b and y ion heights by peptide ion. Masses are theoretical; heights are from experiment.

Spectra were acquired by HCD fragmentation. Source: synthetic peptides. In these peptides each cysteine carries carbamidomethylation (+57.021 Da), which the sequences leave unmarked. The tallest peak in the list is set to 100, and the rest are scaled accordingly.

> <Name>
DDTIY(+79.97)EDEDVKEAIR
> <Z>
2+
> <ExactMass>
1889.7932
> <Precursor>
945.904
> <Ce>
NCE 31
> 175.119 ... 50 <y1>
> 231.061 ... 34 <b2>
> 332.109 ... 99 <b3>
> 359.240 ... 37 <y3>
> 488.283 ... 37 <y4>
> 616.378 ... 41 <y5>
> 715.446 ... 34 <y6>
> 723.811 ... 67 <y11++>
> 780.353 ... 38 <y12++>
> 817.265 ... 12 <b6>
> 830.473 ... 16 <y7>
> 959.516 ... 33 <y8>
> 1074.543 ... 68 <y9>
> 1203.585 ... 100 <y10>
> 1446.615 ... 95 <y11>

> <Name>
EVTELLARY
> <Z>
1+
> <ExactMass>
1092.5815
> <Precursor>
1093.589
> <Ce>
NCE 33
> 229.118 ... 26 <b2>
> 330.166 ... 32 <b3>
> 338.182 ... 18 <y2>
> 459.209 ... 100 <b4>
> 522.303 ... 15 <y4>
> 572.293 ... 56 <b5>
> 635.388 ... 66 <y5>
> 685.377 ... 18 <b6>
> 756.414 ... 13 <b7>
> 912.515 ... 28 <b8>
> 964.546 ... 14 <y8>

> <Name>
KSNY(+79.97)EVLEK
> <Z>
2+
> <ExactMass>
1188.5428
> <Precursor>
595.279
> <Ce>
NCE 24
> 147.113 ... 41 <y1>
> 216.134 ... 7 <b2>
> 276.155 ... 39 <y2>
> 330.177 ... 2 <b3>
> 389.239 ... 21 <y3>
> 401.163 ... 3 <b6++>
> 457.705 ... 3 <b7++>
> 488.308 ... 16 <y4>
> 522.226 ... 2 <b8++>
> 531.231 ... 9 <y8++>
> 573.207 ... 4 <b4>
> 617.350 ... 6 <y5>
> 702.249 ... 17 <b5>
> 801.318 ... 37 <b6>
> 860.380 ... 4 <y6>
> 914.402 ... 60 <b7>
> 974.423 ... 20 <y7>
> 1043.444 ... 67 <b8>
> 1061.455 ... 100 <y8>

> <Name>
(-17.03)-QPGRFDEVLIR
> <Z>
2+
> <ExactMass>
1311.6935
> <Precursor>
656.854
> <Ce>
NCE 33
> 175.119 ... 100 <y1>
> 209.092 ... 16 <b2>
> 288.203 ... 14 <y2>
> 401.287 ... 17 <y3>
> 407.180 ... 3 <b7++>
> 422.215 ... 11 <b4>
> 456.714 ... 3 <b8++>
> 500.355 ... 30 <y4>
> 513.256 ... 1 <b9++>
> 552.812 ... 5 <y9++>
> 569.283 ... 2 <b5>
> 629.398 ... 47 <y5>
> 684.310 ... 42 <b6>
> 744.425 ... 18 <y6>
> 813.353 ... 24 <b7>
> 891.493 ... 20 <y7>
> 912.421 ... 21 <b8>
> 1025.505 ... 27 <b9>
> 1138.589 ... 14 <b10>

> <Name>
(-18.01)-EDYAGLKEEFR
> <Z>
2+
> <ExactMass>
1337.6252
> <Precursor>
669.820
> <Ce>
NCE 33
> 175.119 ... 37 <y1>
> 227.066 ... 4 <b2>
> 322.187 ... 100 <y2>
> 354.687 ... 22 <y5++>
> 390.130 ... 91 <b3>
> 411.229 ... 11 <y6++>
> 439.740 ... 47 <y7++>
> 451.230 ... 38 <y3>
> 461.167 ... 78 <b4>
> 475.259 ... 52 <y8++>
> 518.188 ... 69 <b5>
> 556.790 ... 37 <y9++>
> 580.273 ... 79 <y4>
> 614.304 ... 3 <y10++>
> 631.272 ... 4 <b6>
> 708.367 ... 98 <y5>
> 821.452 ... 24 <y6>
> 878.473 ... 77 <y7>
> 888.410 ... 6 <b8>
> 949.510 ... 22 <y8>
> 1017.452 ... 7 <b9>
> 1112.573 ... 1 <y9>

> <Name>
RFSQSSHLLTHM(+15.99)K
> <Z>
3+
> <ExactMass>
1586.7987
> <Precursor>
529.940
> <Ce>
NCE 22
> 415.699 ... 100 <b7++>
> 472.241 ... 67 <b8++>
> 645.339 ... 67 <y5>
> 647.836 ... 33 <b11++>

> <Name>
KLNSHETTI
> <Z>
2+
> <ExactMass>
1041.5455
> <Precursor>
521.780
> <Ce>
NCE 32
> 132.102 ... 35 <y1>
> 233.150 ... 100 <y2>
> 242.186 ... 10 <b2>
> 290.664 ... 23 <b5++>
> 334.197 ... 10 <y3>
> 355.185 ... 83 <b6++>
> 356.229 ... 5 <b3>
> 405.709 ... 93 <b7++>
> 443.261 ... 5 <b4>
> 456.233 ... 59 <b8++>
> 463.240 ... 3 <y4>
> 580.320 ... 58 <b5>
> 600.299 ... 16 <y5>
> 687.331 ... 11 <y6>
> 709.363 ... 58 <b6>
> 801.374 ... 32 <y7>
> 810.410 ... 47 <b7>
> 911.458 ... 29 <b8>
> 914.458 ... 27 <y8>

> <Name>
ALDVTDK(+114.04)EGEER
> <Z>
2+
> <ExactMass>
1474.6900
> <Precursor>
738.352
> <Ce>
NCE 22
> 175.119 ... 8 <y1>
> 185.128 ... 14 <b2>
> 300.155 ... 55 <b3>
> 304.162 ... 20 <y2>
> 399.224 ... 29 <b4>
> 490.226 ... 32 <y4>
> 500.271 ... 16 <b5>
> 539.244 ... 11 <y8++>
> 588.778 ... 33 <y9++>
> 615.298 ... 14 <b6>
> 619.268 ... 29 <y5>
> 646.292 ... 87 <y10++>
> 702.834 ... 12 <y11++>
> 857.436 ... 12 <b7>
> 861.406 ... 28 <y6>
> 976.433 ... 50 <y7>
> 986.479 ... 21 <b8>
> 1077.481 ... 100 <y8>
> 1172.543 ... 10 <b10>
> 1176.549 ... 15 <y9>
> 1291.576 ... 23 <y10>
> 1301.586 ... 8 <b11>

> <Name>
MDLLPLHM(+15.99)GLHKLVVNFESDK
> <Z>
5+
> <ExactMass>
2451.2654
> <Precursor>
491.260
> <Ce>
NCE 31
> 147.113 ... 39 <y1>
> 175.090 ... 2 <y3++>
> 247.075 ... 48 <b2>
> 262.140 ... 23 <y2>
> 313.145 ... 11 <y5++>
> 349.172 ... 100 <y3>
> 360.159 ... 35 <b3>
> 473.243 ... 10 <b4>
> 478.214 ... 57 <y4>
> 569.293 ... 2 <b10++>
> 590.638 ... 6 <y15+++>
> 625.283 ... 41 <y5>
> 660.684 ... 14 <y17+++>
> 698.379 ... 6 <y18+++>
> 739.326 ... 12 <y6>
> 743.407 ... 8 <y13++>
> 774.416 ... 3 <y20+++>
> 807.947 ... 7 <b14++>
> 816.924 ... 7 <y14++>
> 838.394 ... 10 <y7>
> 885.454 ... 6 <y15++>
> 937.463 ... 9 <y8>
> 1050.547 ... 8 <y9>

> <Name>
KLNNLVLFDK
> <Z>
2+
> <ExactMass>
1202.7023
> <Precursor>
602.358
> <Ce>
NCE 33
> 147.113 ... 71 <y1>
> 242.186 ... 16 <b2>
> 262.140 ... 100 <y2>
> 341.716 ... 4 <b6++>
> 356.229 ... 9 <b3>
> 409.208 ... 89 <y3>
> 470.272 ... 9 <b4>
> 522.292 ... 96 <y4>
> 583.356 ... 27 <b5>
> 621.361 ... 42 <y5>
> 682.425 ... 49 <b6>
> 734.445 ... 22 <y6>
> 795.509 ... 47 <b7>
> 848.488 ... 24 <y7>
> 942.577 ... 15 <b8>
> 962.531 ... 95 <y8>
> 1057.604 ... 29 <b9>
> 1075.615 ... 78 <y9>